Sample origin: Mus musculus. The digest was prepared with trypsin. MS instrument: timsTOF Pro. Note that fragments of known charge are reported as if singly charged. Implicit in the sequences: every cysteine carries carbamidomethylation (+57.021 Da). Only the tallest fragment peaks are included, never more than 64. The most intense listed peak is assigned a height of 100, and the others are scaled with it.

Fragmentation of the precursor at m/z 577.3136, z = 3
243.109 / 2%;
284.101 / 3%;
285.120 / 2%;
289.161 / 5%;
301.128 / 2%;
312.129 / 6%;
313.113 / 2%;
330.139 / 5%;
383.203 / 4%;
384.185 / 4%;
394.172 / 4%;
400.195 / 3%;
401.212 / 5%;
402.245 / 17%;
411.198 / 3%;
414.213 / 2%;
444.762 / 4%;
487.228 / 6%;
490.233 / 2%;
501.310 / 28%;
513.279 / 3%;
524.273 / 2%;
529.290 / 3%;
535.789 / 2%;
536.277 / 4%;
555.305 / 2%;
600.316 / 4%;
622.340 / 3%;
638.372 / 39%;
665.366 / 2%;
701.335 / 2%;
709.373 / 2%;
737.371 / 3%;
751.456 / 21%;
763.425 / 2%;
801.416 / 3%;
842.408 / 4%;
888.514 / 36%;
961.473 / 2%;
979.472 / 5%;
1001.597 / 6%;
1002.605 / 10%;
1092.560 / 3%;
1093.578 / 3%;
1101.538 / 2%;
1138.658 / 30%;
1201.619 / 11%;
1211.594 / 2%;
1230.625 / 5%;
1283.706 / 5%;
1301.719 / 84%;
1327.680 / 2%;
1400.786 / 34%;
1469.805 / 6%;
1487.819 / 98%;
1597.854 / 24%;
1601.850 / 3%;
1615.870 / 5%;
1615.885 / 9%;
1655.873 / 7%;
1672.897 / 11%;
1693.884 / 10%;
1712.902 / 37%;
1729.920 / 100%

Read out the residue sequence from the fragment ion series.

In neutral form, the 3+ precursor at m/z 577.3136 has a mass of 1728.919 Da.

Reading from the C-terminal end, the y series starts at water plus a proton (19.018):
y? 289.161: +270.143 = possibly N + R (order not shown)
y? 402.245: +113.084 = L/I
y? 501.310: +99.065 = V
y? 638.372: +137.062 = H
y? 751.456: +113.084 = L/I
y? 888.514: +137.058 = H
y? 1001.597: +113.083 = L/I
y? 1138.658: +137.061 = H
y? 1301.719: +163.061 = Y
y? 1400.786: +99.067 = V
y? 1487.819: +87.033 = S
y? 1615.885: +128.066 = Q
y? 1672.897: +57.012 = G
Going from the last y ion to the whole peptide (MH+): 57.03 = G

b series (read from the N-terminus; start 1.007, a proton):
b? 243.109: +242.102 = possibly N + Q (order not shown)
b? 330.139: +87.030 = S
b? 842.408: +512.269 = a gap (residues unknown)
b? 979.472: +137.064 = H
b? 1092.560: +113.088 = L/I

What the steps support is GGQSVYHLHLHVL<270.143>; they leave the rest open. L stands for leucine or isoleucine, which have the same mass.

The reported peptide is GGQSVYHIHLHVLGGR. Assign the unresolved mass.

GGR weighs 270.144, for the gap of 270.143.
Peptide mass: 1728.917 Da (calculated).

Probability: 99%
Explained peaks: 289.161 (y3 +GGR) | 402.245 (y4 +L) | 501.310 (y5 +V) | 638.372 (y6 +H) | 751.456 (y7 +L) | 888.514 (y8 +H) | 444.762 (y8 2+) | 1001.597 (y9 +I) | 1138.658 (y10 +H) | 1301.719 (y11 +Y) | 1400.786 (y12 +V) | 1487.819 (y13 +S) | 1615.885 (y14 +Q) | 1672.897 (y15 +G) | 243.109 (b3 +GGQ) | 330.139 (b4 +S) | 842.408 (b8) | 979.472 (b9 +H) | 1092.560 (b10 +L) | 1469.805 (y13-H2O) | 1597.854 (y14-H2O) | 1655.873 (y15-NH3) | 312.129 (b4-H2O) | 313.113 (b4-NH3) | 411.198 (b5-H2O) | 1211.594 (b11-H2O) | 1729.920 (precursor) | 301.128 (int(YH)) | 400.195 (int(VYH)) | 414.213 (int(YHI)) | 487.228 (int(SVYH)) | 513.279 (int(VYHI))